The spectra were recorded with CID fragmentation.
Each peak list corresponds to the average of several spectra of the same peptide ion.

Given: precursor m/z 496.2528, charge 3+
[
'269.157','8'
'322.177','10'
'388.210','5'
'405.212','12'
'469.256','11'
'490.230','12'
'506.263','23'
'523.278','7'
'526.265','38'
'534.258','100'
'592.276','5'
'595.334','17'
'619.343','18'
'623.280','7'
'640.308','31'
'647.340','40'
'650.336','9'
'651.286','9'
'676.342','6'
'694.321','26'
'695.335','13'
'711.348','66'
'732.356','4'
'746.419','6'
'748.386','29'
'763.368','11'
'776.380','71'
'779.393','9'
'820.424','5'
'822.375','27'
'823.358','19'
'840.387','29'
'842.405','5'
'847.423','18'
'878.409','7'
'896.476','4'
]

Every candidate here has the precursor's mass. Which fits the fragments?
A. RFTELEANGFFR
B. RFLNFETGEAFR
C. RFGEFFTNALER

A, RFTELEANGFFR.

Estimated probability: 0.99
Assignments:
* 534.258 = b4
* 776.380 = b6
* 711.348 = y6
* 647.340 = b5
* 526.265 = y4
* 640.308 = y5
* 748.386 = a6
* 840.387 = y7
* 822.375 = y7-H2O
* 694.321 = y6-NH3
* 506.263 = a4
* 823.358 = y7-NH3
* 619.343 = a5
* 847.423 = b7
* 695.335 = y6-NH3 isotope
* 490.230 = precursor-H2O+++
* 405.212 = b3
* 469.256 = y3
* 322.177 = y2
* 623.280 = y5-NH3
* 592.276 = y10++